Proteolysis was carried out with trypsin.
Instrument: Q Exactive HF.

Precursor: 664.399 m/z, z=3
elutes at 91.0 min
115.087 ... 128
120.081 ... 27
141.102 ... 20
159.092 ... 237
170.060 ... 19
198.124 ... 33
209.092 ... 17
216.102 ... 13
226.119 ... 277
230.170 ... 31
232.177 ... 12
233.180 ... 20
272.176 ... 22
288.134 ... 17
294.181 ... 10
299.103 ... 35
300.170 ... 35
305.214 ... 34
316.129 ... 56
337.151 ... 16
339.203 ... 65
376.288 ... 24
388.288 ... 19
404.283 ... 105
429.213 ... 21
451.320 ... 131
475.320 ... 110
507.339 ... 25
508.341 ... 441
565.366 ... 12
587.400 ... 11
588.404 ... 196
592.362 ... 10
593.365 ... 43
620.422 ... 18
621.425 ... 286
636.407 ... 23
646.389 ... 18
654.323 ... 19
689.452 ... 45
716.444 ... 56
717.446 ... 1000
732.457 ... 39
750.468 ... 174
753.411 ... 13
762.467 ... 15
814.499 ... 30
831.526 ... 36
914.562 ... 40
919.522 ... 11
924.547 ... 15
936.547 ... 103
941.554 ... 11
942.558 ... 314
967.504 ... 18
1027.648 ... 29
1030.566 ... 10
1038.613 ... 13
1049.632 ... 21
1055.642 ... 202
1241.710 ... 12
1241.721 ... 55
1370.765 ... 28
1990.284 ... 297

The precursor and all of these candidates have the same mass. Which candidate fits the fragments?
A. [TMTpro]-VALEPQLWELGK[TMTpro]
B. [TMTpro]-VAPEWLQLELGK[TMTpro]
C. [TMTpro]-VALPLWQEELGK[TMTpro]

It is A, [TMTpro]-VALEPQLWELGK[TMTpro].

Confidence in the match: 99%
Annotated peaks: {"immonium W": 159.09, "int. PQ-28": 198.12, "int. PQ": 226.12, "int. LW-28": 272.18, "int. WE-28": 288.13, "int. LW": 300.17, "whole tag": 305.21, "int. WE": 316.13, "int. PQL": 339.20, "a1": 376.29, "b1": 404.28, "int. LWE": 429.21, "y1": 451.32, "b2": 475.32, "y2": 508.34, "b3": 588.40, "y3": 621.43, "int. PQLWE": 654.32, "a4": 689.45, "b4": 717.45, "y4-18": 732.46, "y4": 750.47, "b5": 814.50, "a6": 914.56, "y5-17": 919.52, "b6-18": 924.55, "y5": 936.55, "b6": 942.56, "a7": 1027.65, "b7-17": 1038.61, "y6": 1049.63, "b7": 1055.64, "b8": 1241.72, "b9": 1370.77}